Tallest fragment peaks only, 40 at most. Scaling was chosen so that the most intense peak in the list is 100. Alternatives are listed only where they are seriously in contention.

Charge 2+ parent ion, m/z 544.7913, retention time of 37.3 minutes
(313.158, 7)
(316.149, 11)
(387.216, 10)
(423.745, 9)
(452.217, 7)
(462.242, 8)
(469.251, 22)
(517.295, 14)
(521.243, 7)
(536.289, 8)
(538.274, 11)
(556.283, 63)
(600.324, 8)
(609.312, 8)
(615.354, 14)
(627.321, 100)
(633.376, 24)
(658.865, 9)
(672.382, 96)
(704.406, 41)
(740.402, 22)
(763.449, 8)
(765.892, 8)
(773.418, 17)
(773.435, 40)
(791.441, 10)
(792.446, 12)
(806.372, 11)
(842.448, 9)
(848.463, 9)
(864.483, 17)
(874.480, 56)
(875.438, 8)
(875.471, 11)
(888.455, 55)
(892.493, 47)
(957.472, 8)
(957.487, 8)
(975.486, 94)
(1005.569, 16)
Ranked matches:
1. ISDTPIWTR (99%)
Mods: none
Elemental formula: C49H77N13O15
Error: +1.7 ppm
Share of listed intensity explained: 34%
Bond coverage: 5 of 8
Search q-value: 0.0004
Protein: pyruvate synthase (NEF87_002291, A0ABY6HTW7)
Protein's organism: Candidatus Lokiarchaeum
Precursor neutral mass: 1087.568 Da
Order not shown by the fragments: P5-I6, W7-R9
Ion assignments: b3 at 316.149, y6^2 at 387.216, y3 at 462.242, y5 at 672.382, y6 at 773.435, y7 at 888.455, y8-H2O at 957.472, y8 at 975.486

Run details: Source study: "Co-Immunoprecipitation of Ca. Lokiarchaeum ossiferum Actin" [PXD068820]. This one is from Candidatus Lokiarchaeum ossiferum. Experimental condition: material: formaldehyde-crosslinked cell lysate; treatment: anti-Lokiactin antibody pull-down; extract: immunoprecipitation, on-bead digest. Protease: trypsin. Instrument used: timsTOF HT.